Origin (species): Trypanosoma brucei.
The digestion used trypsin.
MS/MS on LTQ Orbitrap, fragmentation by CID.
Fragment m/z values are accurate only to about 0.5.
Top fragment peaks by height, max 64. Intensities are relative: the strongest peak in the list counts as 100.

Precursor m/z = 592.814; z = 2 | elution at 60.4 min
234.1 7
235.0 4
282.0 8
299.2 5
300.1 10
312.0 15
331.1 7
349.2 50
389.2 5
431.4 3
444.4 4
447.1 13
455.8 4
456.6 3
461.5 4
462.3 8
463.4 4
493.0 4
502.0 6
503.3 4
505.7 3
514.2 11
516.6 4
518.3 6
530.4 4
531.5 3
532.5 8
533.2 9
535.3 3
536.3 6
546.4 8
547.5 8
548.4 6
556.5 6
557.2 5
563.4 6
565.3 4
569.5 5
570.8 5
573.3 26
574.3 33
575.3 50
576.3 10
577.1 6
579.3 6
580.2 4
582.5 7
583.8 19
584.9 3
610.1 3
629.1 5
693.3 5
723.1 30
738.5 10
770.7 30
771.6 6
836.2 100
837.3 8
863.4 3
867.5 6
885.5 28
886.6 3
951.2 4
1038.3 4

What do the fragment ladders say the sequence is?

Precursor m/z 592.814 at 2+ works out to 1183.613 Da neutral mass.

y series, reading in from the C-terminus, initial value water plus a proton (19.018):
y2 234.1: +215.1 = a gap consistent with K/Q + S, or N + T
y3 349.2: +115.1 = D
y4 462.3: +113.1 = L/I
y5 575.3: +113.0 = L/I
y6 738.5: +163.2 = Y
y7 885.5: +147.0 = F
Subtracting the last y ion from MH+: 299.1 = a gap consistent with L/I + W

b ions in order from the N-terminus, measured from a proton (1.007):
b ion 300.1: +299.1 = a gap consistent with L/I + W
b ion 447.1: +147.0 = F
b ion 610.1: +163.0 = Y
b ion 723.1: +113.0 = L/I
b ion 836.2: +113.1 = L/I
b ion 1038.3: +202.1 = a gap consistent with A + M, or D + S, or T + T
Going from the last b ion to the whole peptide (MH+ minus water): 128.3 = K/Q

The complement of y 234.1 lies 86.8 from b 1038.3: S

Putting the steps together: [gap 299.1]FYLLDS(K/Q). This is not a full sequence. Any L could be I.

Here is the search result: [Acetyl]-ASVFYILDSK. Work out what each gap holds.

[Acetyl]-ASV accounts for the 299.1 gap (calc. 299.148).
Calculated mass 1183.612 Da; observed 1183.613 Da.

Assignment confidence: confident
Marked peaks:
234.1	y2
349.2	y3
462.3	y4
575.3	y5
738.5	y6
885.5	y7
300.1	b3
447.1	b4
610.1	b5
723.1	b6
836.2	b7
1038.3	b9
331.1	y3-H2O
282.0	b3-H2O
583.8	p-H2O(2+)
576.3	y5+i
837.3	b7+i
886.6	y7+i